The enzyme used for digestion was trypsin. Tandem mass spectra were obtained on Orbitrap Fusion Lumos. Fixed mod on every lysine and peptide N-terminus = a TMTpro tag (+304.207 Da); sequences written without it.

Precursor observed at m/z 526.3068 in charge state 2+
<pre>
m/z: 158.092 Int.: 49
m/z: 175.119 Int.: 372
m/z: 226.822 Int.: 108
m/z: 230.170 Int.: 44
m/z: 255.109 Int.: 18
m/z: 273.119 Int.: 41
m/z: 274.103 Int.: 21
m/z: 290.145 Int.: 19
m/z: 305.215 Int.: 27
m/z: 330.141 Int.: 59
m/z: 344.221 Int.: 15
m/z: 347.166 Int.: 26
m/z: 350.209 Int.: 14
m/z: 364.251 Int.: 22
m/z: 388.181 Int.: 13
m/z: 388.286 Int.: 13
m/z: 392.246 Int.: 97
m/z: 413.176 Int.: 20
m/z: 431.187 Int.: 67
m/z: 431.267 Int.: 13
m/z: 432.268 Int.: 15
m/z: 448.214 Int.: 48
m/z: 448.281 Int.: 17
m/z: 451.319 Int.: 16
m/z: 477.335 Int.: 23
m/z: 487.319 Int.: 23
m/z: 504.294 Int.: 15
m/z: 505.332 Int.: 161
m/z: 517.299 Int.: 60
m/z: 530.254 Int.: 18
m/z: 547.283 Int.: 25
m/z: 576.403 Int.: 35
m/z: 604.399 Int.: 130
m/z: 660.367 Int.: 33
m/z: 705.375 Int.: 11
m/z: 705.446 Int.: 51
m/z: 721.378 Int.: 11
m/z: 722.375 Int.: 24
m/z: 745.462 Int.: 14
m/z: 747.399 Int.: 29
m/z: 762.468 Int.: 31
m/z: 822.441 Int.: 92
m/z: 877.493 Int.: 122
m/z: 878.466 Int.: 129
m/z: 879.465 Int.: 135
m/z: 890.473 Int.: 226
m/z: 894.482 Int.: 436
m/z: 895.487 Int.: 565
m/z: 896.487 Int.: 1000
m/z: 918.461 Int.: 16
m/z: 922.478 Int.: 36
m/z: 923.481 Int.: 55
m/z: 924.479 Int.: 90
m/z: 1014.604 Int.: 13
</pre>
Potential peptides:
#1 SLVTGDR (99%)
Modifications: only the fixed ones
Formula: C38[13C]7H79N11[15N]2O15
Calculated monoisotopic mass: 1050.5994 Da
Precursor error: -0.3 ppm
Intensity explained: 33%
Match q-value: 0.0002
Stretches of unproven order: none
Fragment annotation:
* 175.12 = y1
* 505.33 = b2
* 604.40 = b3
* 877.49 = b6
* 392.25 = b1
* 431.19 = y4-NH3
* 517.30 = p-H2O^2
* 330.14 = y3-NH3
* 705.45 = b4
* 158.09 = y1-NH3
* 448.21 = y4
* 273.12 = y2-NH3
* 576.40 = a3
* 660.37 = y6
* 762.47 = b5
* 305.22 = intact tag
* 347.17 = y3
* 547.28 = y5
* 477.34 = a2
* 487.32 = b2-H2O
* 364.25 = a1
* 274.10 = internal TGD
* 290.15 = y2
* 530.25 = y5-NH3